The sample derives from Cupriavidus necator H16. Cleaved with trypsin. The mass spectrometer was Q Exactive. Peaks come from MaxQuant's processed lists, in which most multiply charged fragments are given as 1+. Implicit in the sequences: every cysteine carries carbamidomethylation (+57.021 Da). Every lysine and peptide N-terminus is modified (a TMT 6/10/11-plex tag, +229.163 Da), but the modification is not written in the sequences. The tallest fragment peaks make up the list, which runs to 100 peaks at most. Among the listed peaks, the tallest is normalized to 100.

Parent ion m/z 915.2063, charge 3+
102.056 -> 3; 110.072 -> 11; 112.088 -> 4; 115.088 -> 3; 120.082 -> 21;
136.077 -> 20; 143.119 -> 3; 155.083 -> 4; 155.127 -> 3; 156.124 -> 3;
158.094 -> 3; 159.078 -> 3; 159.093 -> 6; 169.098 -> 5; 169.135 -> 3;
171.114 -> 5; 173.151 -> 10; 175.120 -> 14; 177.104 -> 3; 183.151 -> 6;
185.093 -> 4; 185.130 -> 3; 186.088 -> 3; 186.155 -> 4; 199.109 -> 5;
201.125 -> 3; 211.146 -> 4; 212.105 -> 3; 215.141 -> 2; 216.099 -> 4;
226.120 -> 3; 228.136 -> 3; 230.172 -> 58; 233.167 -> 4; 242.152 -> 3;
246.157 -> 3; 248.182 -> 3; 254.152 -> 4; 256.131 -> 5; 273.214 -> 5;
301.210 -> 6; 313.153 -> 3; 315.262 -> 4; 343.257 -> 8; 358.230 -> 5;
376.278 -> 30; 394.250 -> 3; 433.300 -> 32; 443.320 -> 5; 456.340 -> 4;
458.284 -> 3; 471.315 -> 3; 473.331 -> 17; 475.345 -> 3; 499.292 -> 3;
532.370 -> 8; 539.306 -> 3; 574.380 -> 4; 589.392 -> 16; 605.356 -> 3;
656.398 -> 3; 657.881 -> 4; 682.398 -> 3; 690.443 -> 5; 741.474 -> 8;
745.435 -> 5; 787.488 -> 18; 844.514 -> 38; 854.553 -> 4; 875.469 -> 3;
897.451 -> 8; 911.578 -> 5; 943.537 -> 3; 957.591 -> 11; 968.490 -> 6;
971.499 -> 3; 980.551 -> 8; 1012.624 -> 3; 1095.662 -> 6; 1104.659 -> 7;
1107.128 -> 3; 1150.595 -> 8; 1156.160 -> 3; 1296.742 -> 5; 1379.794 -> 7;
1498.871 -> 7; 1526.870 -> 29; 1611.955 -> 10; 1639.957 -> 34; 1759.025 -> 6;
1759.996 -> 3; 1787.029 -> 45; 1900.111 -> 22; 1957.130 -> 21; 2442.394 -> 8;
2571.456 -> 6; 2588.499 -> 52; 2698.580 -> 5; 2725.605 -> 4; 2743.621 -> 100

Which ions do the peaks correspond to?
m/z 376.278: y1 +K
m/z 433.300: y2 +G
m/z 532.370: y3 +V
m/z 589.392: y4 +G
m/z 690.443: y5 +T
m/z 787.488: y6 +P
m/z 394.250: y6++
m/z 844.514: y7 +G
m/z 957.591: y8 +L
m/z 1104.659: y9 +F
m/z 301.210: b1 +A
m/z 358.230: b2 +G
m/z 471.315: b3 +L
m/z 656.398: b5 +GQ
m/z 499.292: b8++ +ANR
m/z 1379.794: b12
m/z 1526.870: b13 +F
m/z 1639.957: b14 +L
m/z 1787.029: b15 +F
m/z 1900.111: b16 +L
m/z 1957.130: b17 +G
m/z 1156.160: b21++
m/z 980.551: b8-NH3
m/z 539.306: b9-NH3++
m/z 273.214: a1
m/z 443.320: a3
m/z 1498.871: a13
m/z 1611.955: a14
m/z 1759.025: a15
m/z 2743.621: p
m/z 143.119: GL-CO internal
m/z 155.083: GP internal
m/z 158.094: GQ-CO internal
m/z 159.078: TG internal
m/z 171.114: GL internal
m/z 183.151: PI-CO internal
m/z 185.130: IA internal
m/z 186.088: GQ internal
m/z 199.109: PT internal
m/z 211.146: PI internal
m/z 228.136: GLG internal
m/z 256.131: GPT internal
m/z 313.153: GPTG internal
m/z 112.088: immonium R-NH3
m/z 120.082: immonium F
m/z 230.172: intact tag

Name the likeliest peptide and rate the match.
AGLGQANRPIATFLFLGPTGVGK
Confidence: almost certain

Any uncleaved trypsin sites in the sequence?
No site was missed.

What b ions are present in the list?
b1, b2, b3, b5, b8, b12, b13, b14, b15, b16, b17 and b21.

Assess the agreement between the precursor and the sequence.
The deviation from the calculated m/z of 915.2056 is +0.7 ppm.